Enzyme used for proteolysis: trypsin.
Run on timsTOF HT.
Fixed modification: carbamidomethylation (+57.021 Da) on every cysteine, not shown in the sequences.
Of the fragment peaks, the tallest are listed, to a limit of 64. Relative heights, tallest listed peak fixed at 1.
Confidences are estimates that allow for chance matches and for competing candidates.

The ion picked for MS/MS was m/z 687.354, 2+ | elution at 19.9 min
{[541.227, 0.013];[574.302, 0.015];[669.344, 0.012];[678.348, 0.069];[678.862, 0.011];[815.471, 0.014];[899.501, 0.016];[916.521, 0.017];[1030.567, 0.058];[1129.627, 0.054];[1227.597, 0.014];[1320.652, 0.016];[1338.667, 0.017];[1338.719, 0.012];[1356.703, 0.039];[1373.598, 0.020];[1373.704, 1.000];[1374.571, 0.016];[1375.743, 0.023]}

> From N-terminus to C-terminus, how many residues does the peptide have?
12 residues long.

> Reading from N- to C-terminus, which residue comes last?
It is lysine (K).

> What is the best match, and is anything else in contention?
EDVNTKLQNANK (0.99)

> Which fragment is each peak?
  541.227 b5-18
  574.302 y5
  678.348 p-18^2+
  815.471 y7
  899.501 y8-17
  916.521 y8
  1030.567 y9
  1129.627 y10
  1227.597 b11
  1373.704 p

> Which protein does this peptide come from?
Uncharacterized protein (D1632_11715, A0A3M7L8K2), residues 21 to 32; the same sequence is also encoded elsewhere (other genes: 1).